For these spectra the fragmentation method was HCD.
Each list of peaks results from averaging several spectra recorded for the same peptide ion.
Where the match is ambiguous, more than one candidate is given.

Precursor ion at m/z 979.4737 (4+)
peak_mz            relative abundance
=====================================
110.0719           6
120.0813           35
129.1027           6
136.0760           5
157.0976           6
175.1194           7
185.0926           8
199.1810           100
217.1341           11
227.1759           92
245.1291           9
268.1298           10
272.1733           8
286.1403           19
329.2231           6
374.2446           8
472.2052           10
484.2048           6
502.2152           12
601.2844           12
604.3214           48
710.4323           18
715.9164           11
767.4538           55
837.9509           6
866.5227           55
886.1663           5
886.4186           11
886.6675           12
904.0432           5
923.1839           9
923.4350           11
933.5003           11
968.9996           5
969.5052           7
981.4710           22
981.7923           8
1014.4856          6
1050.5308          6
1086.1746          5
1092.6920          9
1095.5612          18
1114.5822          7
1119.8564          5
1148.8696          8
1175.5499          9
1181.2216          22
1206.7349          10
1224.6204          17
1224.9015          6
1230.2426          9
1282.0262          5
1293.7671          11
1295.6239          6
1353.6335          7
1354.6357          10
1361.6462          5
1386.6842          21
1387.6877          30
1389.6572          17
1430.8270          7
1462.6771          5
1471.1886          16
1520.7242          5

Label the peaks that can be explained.
y1: 175.1194
y2: 272.1733
y6: 710.4323
y7: 767.4538
y8: 866.5227
y10: 1092.6920
y11: 1206.7349
y12: 1293.7671
y13: 1430.8270
y13²⁺: 715.9164
y15²⁺: 837.9509
y17²⁺: 968.9996
y18²⁺: 1050.5308
y19²⁺: 1114.5822
y22²⁺: 1295.6239
y24²⁺: 1389.6572
y25²⁺: 1471.1886
y26²⁺: 1520.7242
y28³⁺: 1086.1746
y29³⁺: 1119.8564
y30³⁺: 1148.8696
y31³⁺: 1181.2216
y31⁴⁺: 886.1663
y32³⁺: 1230.2426
b2: 227.1759
b3: 374.2446
y25-NH3²⁺: 1462.6771
a2: 199.1810
internal VG-CO: 129.1027
internal VG: 157.0976
internal PS: 185.0926
internal FP-CO: 217.1341
internal FP: 245.1291
internal PST-H2O: 268.1298
internal PST: 286.1403
internal PSTSE: 502.2152
internal PSTSEV: 601.2844
immonium H: 110.0719
immonium F: 120.0813
immonium Y: 136.0760
y31⁴⁺+i: 886.4186
y31⁴⁺+2i: 886.6675
y17²⁺+i: 969.5052

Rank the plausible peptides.
#1 IIFPSTSEVYGMC[+57.0215]SDKYFDEDHSNLIVGPVNKPR 0.99